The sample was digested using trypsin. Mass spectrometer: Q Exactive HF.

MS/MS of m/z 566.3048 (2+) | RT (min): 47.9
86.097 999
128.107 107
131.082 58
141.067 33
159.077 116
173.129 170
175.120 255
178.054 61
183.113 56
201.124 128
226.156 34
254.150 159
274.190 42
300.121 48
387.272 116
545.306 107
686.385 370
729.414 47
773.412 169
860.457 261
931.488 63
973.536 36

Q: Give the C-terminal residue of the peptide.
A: Arginine, symbol R.

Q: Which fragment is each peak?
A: 175.120 y1 +R, 274.190 y2 +V, 387.272 y3 +L, 686.385 y6 +PSD, 773.412 y7 +S, 860.457 y8 +S, 973.536 y9 +L, 159.077 b2 +GT, 141.067 b2-H2O, 254.150 b3-H2O, 131.082 a2, 173.129 internal-LS-CO, 183.113 internal-LS-H2O, 201.124 internal-LS, 300.121 internal-PSD, 86.097 L/I immonium

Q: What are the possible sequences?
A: GTLSSPSDLVR, 0.99

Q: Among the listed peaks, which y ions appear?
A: y1, y2, y3, y6, y7, y8 and y9.

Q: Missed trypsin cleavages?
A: The peptide contains none.